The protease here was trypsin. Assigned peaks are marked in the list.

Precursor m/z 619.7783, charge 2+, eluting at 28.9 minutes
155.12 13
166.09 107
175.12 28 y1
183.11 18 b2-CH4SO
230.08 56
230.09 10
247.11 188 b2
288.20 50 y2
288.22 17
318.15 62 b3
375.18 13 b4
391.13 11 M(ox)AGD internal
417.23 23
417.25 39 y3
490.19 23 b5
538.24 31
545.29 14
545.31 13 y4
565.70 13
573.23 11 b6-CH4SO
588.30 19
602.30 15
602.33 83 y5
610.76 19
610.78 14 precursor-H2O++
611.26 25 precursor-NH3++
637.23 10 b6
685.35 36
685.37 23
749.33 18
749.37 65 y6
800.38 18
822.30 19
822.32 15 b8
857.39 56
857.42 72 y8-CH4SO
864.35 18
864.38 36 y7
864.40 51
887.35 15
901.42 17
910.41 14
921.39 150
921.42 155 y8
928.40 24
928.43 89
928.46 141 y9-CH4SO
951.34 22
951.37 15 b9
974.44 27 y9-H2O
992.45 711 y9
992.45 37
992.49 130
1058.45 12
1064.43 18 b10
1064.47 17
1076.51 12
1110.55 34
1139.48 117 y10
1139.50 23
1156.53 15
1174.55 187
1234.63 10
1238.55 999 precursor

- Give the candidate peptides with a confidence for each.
  - VM(ox)AGDM(ox)GQEIR: 99%

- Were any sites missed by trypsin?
  Zero missed sites.

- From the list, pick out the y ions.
  y1, y2, y3, y4, y5, y6, y7, y8, y9 and y10.

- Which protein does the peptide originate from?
  Synaptosomal-associated protein 25 (D915_003607, A0A4E0RUA2), residues 172 to 182.